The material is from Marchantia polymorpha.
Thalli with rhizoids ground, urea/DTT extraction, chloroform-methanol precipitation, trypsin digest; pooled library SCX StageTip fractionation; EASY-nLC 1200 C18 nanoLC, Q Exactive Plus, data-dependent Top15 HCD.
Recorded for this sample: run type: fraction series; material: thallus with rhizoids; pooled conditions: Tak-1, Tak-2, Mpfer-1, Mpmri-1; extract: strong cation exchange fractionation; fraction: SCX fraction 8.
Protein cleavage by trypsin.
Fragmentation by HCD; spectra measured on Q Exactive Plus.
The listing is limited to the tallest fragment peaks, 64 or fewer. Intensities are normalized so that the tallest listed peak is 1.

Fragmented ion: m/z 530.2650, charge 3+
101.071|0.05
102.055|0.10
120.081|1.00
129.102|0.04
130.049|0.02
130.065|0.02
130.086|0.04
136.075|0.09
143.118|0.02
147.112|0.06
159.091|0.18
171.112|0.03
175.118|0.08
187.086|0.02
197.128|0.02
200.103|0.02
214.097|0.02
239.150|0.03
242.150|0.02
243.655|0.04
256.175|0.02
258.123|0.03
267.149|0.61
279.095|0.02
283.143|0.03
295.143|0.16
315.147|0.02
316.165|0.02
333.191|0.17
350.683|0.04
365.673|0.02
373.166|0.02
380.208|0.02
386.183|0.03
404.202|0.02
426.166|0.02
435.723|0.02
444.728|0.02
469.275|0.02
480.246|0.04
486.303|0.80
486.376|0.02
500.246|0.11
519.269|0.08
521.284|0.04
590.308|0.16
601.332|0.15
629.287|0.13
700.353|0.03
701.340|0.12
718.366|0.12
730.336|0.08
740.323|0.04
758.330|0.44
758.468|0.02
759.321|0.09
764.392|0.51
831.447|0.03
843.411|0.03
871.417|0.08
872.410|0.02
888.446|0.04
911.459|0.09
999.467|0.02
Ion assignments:
y1 147.11
y2 333.19
y3 519.27
y4 590.31
y5 718.37
y6 831.45
b2 256.18
b4 500.25
b5 629.29
b5²⁺ 315.15
b6 758.33
b7 871.42
b8 999.47
y1-H2O 129.10
y1-NH3 130.09
y2-NH3 316.17
y5-NH3 701.34
b2-NH3 239.15
b2-NH3²⁺ 120.08
b6-H2O 740.32
a6 730.34
internal QA 200.10
internal LQ 242.15
internal AW 258.12
internal WW 373.17
internal QAW 386.18
imm(Q) 101.07
imm(E) 102.06
imm(W) 159.09
Ranking:
- VREDEELQAWWK (confidence 99%)
Calculated mass: 1587.7682 Da | Precursor mass error: +3.2 ppm | Cleavages seen: 9 of 11 | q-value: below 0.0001 | Precursor neutral mass: 1587.773 Da | Order not fixed by the main ion series: V1-R2, E3-D4